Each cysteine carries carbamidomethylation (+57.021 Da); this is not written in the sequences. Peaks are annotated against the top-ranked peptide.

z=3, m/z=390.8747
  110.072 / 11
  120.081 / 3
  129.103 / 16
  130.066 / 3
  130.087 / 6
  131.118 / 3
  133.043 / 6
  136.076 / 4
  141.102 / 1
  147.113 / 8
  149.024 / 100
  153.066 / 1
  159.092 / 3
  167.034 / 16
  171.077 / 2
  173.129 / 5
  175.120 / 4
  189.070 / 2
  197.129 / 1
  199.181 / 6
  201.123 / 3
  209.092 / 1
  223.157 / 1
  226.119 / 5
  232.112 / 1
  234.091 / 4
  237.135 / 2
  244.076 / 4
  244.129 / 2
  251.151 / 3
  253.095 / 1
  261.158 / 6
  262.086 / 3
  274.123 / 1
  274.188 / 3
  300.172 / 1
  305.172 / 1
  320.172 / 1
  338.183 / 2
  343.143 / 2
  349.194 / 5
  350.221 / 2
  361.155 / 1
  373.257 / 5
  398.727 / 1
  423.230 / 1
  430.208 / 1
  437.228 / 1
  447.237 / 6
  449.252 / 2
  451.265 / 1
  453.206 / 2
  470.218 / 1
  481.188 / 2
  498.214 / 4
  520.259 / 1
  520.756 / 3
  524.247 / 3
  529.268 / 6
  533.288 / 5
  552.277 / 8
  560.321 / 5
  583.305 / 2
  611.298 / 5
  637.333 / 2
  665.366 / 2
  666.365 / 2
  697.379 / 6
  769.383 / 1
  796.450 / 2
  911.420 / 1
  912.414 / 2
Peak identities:
mz,ion
147.11,y1 +K
261.16,y2 +N
447.24,y3 +W
560.32,y4 +L
697.38,y5 +H
349.19,y5++
796.45,y6 +V
398.73,y6++
449.25,y7++ +T
529.27,y8++ +C
274.12,b2 +IC
611.30,b5 +TVH
129.10,y1-H2O
130.09,y1-NH3
244.13,y2-NH3
430.21,y3-NH3
520.26,y8-H2O++
520.76,y8-NH3++
583.31,a5
320.17,internal TVH-H2O
338.18,internal TVH
343.14,internal CTV-H2O
350.22,internal VHL
361.16,internal CTV
437.23,internal HLW
451.27,internal TVHL
498.21,internal CTVH
110.07,immonium H
133.04,immonium C(cam)
159.09,immonium W
Call: ICTVHLWNK, 0.99
Mods: only the fixed ones | Molecular formula: C53H83N15O13S | Calculated monoisotopic mass: 1169.6015 Da | Matched intensity: 35% | Species: Plasmodium falciparum | Order taken from the database: none

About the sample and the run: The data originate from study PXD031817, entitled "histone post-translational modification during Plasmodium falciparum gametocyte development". Species sampled: Plasmodium falciparum 3D7. Recorded for this sample: strain: 3D7; material: gametocytes; extract: acid-extracted histones, in-gel digest. The enzyme used for digestion was trypsin. The measurements were made on Q Exactive Plus.